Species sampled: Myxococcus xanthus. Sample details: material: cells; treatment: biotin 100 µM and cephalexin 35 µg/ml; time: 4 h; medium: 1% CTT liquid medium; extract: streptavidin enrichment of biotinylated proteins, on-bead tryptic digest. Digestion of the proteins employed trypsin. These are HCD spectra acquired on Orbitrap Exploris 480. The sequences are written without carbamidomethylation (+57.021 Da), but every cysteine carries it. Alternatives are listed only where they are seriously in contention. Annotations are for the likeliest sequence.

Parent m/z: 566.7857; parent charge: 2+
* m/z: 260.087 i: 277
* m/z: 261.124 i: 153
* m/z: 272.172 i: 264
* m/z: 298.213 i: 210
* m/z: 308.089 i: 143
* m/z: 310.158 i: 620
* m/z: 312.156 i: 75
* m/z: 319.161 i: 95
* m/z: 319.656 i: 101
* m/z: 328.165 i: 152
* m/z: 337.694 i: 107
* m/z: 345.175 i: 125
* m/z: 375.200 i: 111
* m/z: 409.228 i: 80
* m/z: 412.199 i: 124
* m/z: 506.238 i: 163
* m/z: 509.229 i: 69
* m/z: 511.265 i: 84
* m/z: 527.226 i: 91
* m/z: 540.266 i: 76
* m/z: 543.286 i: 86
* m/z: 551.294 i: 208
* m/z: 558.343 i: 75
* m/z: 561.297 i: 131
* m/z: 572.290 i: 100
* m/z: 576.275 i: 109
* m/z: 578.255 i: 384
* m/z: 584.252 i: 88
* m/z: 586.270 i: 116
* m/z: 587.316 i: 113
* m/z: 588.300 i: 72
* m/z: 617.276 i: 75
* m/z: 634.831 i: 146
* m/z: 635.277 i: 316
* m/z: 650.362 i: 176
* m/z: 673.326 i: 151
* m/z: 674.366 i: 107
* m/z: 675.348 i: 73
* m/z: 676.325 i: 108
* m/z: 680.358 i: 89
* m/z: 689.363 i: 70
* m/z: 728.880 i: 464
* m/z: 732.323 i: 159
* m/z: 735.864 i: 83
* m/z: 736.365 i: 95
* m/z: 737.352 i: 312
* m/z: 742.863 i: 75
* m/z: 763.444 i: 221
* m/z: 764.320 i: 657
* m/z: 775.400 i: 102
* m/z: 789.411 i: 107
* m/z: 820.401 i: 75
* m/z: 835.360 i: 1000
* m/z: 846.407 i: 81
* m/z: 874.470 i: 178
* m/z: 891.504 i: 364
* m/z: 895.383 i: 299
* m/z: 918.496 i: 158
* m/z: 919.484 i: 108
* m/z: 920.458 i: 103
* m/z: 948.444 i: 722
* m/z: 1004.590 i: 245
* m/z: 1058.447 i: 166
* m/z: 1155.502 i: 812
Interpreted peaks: 298.213 b3 | 375.200 y3 | 506.238 y4 | 617.276 y5-H2O | 635.277 y5 | 764.320 y6 | 835.360 y7 | 948.444 y8
Candidate: ALLAEEMAER
Estimated confidence: 0.99
PTMs: none
Precursor error: -2.3 ppm
Matched intensity: 26%
Bonds covered: 6 of 9
Measured neutral mass: 1131.557 Da
Residues whose order the peaks leave open: A1-L2, A8-R10
Further peaks fit a co-eluting peptide: AVGSDIPYYCYHPR, 3+, precursor 566.60. Ions: 272.172 y2 | 409.228 y3 | 572.290 y4 | 732.323 y5 | 895.383 y6 | 1058.447 y7 | 1155.502 y8